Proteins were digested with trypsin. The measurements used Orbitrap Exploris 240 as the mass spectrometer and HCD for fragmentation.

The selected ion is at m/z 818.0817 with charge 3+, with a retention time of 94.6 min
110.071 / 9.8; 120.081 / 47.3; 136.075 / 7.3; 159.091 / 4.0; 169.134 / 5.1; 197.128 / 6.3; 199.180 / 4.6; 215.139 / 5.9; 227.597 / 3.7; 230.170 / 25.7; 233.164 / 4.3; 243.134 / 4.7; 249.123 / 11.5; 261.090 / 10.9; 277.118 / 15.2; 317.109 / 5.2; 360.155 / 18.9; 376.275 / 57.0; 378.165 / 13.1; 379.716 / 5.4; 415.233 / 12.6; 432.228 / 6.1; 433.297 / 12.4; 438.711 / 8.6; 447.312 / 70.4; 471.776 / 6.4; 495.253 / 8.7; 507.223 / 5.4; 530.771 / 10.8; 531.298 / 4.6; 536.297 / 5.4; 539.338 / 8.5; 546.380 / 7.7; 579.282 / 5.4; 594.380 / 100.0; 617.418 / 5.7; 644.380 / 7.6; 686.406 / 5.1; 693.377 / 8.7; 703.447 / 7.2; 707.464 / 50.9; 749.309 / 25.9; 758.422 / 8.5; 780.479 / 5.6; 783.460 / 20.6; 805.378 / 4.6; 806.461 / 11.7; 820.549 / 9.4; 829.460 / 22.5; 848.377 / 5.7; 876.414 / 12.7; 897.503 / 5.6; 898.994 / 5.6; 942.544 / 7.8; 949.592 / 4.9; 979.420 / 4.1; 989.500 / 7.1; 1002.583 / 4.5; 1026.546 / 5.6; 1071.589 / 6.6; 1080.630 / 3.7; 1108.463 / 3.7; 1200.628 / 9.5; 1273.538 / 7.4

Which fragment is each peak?
mz,ion
376.275,y(1) +K(+229.16)
447.312,y(2) +A
594.380,y(3) +F
707.464,y(4) +I
820.549,y(5) +I
949.592,y(6) +E
1080.630,y(7) +M
277.118,b(2) +FE
378.165,b(3) +T
1273.538,b(11)
360.155,b(3)-H2O
507.223,b(4)-H2O
249.123,a(2)
215.139,int EI-CO
243.134,int EI
261.090,int ME
317.109,int SND
120.081,immonium F
230.170,tag ion

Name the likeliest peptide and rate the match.
1. FETFPTSFSNDVMEIIFAK(+229.16) | very high

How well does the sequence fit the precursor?
The calculated m/z equals 818.0818; accordingly, the error equals -0.1 ppm.

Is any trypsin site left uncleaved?
None present.

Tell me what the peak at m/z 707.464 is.
The peak at m/z 707.464 is y(4): the last 4 residues (IFAK), charge 1+.

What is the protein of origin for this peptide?
UDP-glucuronosyltransferase (Ugt2b36, Q3UEP4), residues 74 to 92.